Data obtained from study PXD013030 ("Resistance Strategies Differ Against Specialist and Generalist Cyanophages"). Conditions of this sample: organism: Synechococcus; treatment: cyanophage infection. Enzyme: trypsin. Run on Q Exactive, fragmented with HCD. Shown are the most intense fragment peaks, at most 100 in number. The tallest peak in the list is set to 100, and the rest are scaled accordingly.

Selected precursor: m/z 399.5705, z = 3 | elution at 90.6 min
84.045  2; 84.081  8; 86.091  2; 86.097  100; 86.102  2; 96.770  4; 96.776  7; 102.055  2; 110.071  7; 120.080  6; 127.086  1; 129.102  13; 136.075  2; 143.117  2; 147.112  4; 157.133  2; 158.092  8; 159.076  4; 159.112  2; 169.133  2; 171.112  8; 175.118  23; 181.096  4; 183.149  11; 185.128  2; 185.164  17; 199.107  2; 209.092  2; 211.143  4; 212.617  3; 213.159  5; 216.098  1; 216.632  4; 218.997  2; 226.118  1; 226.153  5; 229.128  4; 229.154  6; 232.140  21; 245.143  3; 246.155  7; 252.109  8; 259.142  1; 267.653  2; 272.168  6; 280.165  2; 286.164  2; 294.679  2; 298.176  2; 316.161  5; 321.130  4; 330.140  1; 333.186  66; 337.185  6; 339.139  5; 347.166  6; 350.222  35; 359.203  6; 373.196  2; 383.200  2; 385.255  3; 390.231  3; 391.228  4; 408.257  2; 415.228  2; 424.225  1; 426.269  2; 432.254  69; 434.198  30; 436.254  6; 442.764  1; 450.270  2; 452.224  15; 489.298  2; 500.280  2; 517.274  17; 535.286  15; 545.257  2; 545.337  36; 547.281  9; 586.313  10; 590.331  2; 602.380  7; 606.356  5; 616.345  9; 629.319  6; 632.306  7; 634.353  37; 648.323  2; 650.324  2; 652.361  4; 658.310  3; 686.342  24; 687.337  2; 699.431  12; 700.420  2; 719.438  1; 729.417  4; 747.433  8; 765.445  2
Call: EPKPTVLVSAR
Assignment confidence: 0.99
Alternative assignments: nothing close
Modifications: none
Molecular formula: C53H93N15O16
Calculated monoisotopic mass: 1195.6925 Da
Intensity explained: 53%
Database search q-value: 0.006
Peaks accounted for: 86.097 (imm(L/I)), 432.254 (y4), 333.186 (y3), 634.353 (b6-H2O), 545.337 (y5), 175.118 (y1), 185.164 (VL-CO internal), 535.286 (b5-H2O), 747.433 (b7-H2O), 158.092 (y1-NH3), 84.081 (imm(K-NH3)), 246.155 (y2), 337.185 (b3-H2O), 316.161 (y3-NH3), 226.153 (PK internal), 213.159 (VL internal), 229.128 (y2-NH3), 652.361 (b6), 216.632 (y4++), 159.076 (SA internal), 426.269 (KPTV internal), 199.107 (a2), 298.176 (PTV internal), 280.165 (PTV-H2O internal), 765.445 (b7), 415.228 (y4-NH3), 102.055 (a1), 209.092 (b2-H2O), 84.045 (imm(E-H2O))
Likely interfering peptide: IGEDLPR (2+, m/z 400.22): 171.112 (b2), 272.168 (y2), 385.255 (y3), 500.280 (y4), 629.319 (y5), 686.342 (y6)